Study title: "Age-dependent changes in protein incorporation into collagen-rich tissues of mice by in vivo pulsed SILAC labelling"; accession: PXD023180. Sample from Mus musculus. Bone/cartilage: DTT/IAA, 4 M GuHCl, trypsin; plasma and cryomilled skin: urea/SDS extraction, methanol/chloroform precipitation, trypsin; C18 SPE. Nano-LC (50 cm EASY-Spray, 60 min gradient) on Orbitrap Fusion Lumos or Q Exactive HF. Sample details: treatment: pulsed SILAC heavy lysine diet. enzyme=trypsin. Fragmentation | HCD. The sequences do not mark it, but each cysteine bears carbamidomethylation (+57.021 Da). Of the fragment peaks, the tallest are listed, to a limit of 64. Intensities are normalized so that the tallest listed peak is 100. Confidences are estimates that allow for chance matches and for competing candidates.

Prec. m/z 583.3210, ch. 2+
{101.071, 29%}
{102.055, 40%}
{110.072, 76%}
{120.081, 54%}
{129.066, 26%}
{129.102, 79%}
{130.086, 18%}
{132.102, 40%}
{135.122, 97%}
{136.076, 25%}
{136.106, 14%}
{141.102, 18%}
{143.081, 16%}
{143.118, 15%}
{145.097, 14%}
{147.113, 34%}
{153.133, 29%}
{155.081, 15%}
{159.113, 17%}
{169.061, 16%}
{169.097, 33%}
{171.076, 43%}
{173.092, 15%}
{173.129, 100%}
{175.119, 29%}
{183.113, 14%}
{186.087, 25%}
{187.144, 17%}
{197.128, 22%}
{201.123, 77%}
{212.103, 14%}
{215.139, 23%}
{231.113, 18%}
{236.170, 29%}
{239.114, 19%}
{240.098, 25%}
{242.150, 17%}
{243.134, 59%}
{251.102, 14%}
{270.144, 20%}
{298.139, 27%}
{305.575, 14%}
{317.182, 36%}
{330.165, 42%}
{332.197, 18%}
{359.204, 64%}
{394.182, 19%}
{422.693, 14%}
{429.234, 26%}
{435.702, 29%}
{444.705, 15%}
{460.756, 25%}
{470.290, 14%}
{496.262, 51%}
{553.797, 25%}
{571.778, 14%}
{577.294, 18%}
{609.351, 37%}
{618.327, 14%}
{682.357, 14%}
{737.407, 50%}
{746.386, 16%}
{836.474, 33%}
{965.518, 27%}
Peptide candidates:
  SLEVQIHPSR - 99%
Modified residues: none
Elemental formula: C50H84N16O16
Bonds covered: 7 of 9
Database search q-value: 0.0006
Source protein: Basement membrane-specific heparan sulfate proteoglycan core protein (Hspg2, Q05793)
Protein's organism: Mus musculus
Order taken from the database: S1-L2, P8-S9
Assignments: y1 (175.119), y3 (359.204), y4 (496.262), y5 (609.351), y6 (737.407), y7 (836.474), y8 (965.518), b2 (201.123), b3 (330.165), b4 (429.234), b2-H2O (183.113), a2 (173.129), Imm-Q (101.071), Imm-E (102.055), Imm-H (110.072)